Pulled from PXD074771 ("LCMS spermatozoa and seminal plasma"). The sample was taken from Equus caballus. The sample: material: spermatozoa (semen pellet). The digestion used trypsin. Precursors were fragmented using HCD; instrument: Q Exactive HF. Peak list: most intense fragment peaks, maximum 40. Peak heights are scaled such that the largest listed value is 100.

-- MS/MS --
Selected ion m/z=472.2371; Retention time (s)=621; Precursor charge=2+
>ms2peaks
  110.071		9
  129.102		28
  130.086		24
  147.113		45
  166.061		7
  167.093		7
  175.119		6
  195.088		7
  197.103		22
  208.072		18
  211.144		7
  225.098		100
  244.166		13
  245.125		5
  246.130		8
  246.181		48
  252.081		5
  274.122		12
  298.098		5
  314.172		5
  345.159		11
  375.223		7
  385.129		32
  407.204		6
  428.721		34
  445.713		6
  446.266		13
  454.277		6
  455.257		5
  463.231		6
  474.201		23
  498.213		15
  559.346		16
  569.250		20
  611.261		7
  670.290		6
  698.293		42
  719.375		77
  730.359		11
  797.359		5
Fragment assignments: 147.113 y1 +K; 246.181 y2 +V; 375.223 y3 +E; 446.266 y4 +A; 559.346 y5 +I; 719.375 y6 +C[+57.0215]; 428.721 y7^2 +H; 225.098 b2 +SH; 385.129 b3 +C[+57.0215]; 498.213 b4 +I; 569.250 b5 +A; 698.293 b6 +E; 797.359 b7 +V; 129.102 y1-H2O; 130.086 y1-NH3; 197.103 a2; 463.231 precursor-H2O^2; 274.122 int. C[+57.0215]I; 298.098 int. HC[+57.0215]; 314.172 int. IAE; 345.159 int. C[+57.0215]IA; 474.201 int. C[+57.0215]IAE; 110.071 imm(H)
Candidate: SHC[+57.0215]IAEVK
Estimated probability: 99%
PTMs: carbamidomethylation on C3; Elemental formula: C39H66N12O13S; Monoisotopic mass: 942.4593 Da; Mass error: +0.4 ppm; Share of listed intensity explained: 82%; Bond coverage: 7 of 7